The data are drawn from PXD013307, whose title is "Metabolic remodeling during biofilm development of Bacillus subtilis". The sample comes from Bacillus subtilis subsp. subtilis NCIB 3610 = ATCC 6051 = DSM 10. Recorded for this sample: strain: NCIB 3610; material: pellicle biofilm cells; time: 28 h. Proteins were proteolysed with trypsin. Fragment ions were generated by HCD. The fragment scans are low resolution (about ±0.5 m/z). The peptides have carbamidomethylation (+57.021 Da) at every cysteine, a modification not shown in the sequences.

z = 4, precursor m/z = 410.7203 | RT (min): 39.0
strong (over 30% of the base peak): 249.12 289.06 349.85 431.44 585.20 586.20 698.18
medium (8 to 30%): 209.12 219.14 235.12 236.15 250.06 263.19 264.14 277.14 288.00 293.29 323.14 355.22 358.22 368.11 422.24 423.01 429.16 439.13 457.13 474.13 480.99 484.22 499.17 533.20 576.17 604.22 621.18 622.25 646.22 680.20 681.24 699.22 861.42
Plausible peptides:
#1 NAHPLFVYLTEHAK (99%)
Modified residues: none; Chemical formula: C77H114N20O20; Calculated mass: 1638.8518 Da; Error: +0.2 ppm; Backbone bonds with an ion: 8 of 13; Protein's organism: Bacillus subtilis; Order taken from the database: N1-H3, P4-L5, H12-K14
Peak identities:
355.22: y3
484.22: y4
585.20: y5
293.29: y5^2
698.18: y6
349.85: y6^2
861.42: y7
431.44: y7^2
480.99: y8^2
323.14: b3
533.20: b5
680.20: b6
586.20: y5+i
681.24: b6+i
699.22: y6+i